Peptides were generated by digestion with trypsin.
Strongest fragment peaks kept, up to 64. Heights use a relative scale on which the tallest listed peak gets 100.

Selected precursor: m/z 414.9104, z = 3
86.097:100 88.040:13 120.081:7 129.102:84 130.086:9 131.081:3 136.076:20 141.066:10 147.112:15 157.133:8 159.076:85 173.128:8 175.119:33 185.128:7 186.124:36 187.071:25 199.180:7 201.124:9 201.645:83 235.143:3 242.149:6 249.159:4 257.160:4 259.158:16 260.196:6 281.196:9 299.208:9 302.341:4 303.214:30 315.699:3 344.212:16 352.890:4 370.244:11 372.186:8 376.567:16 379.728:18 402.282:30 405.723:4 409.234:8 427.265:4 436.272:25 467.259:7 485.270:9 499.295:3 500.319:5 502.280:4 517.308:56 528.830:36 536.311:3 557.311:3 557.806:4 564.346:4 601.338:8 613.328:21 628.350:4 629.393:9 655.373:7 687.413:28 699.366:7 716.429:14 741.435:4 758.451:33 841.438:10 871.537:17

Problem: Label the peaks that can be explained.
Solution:
m/z 175.119: y1
m/z 303.214: y2
m/z 402.282: y3
m/z 201.645: y3²⁺
m/z 517.308: y4
m/z 259.158: y4²⁺
m/z 315.699: y5²⁺
m/z 687.413: y6
m/z 344.212: y6²⁺
m/z 758.451: y7
m/z 379.728: y7²⁺
m/z 871.537: y8
m/z 436.272: y8²⁺
m/z 500.319: y9²⁺
m/z 528.830: y10²⁺
m/z 352.890: y10³⁺
m/z 564.346: y11²⁺
m/z 376.567: y11³⁺
m/z 187.071: b2
m/z 372.186: b4
m/z 485.270: b5
m/z 613.328: b7
m/z 841.438: b9
m/z 499.295: y4-H2O
m/z 427.265: y8-H2O²⁺
m/z 467.259: b5-H2O
m/z 88.040: a1
m/z 159.076: a2
m/z 409.234: prec-NH3³⁺
m/z 157.133: int. IA-CO
m/z 185.128: int. IA
m/z 186.124: int. GK
m/z 242.149: int. IAG
m/z 257.160: int. AGK
m/z 299.208: int. GKI
m/z 370.244: int. AGKI
m/z 86.097: immonium L/I

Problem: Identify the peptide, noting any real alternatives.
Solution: DAGKIAGLDVKR, confident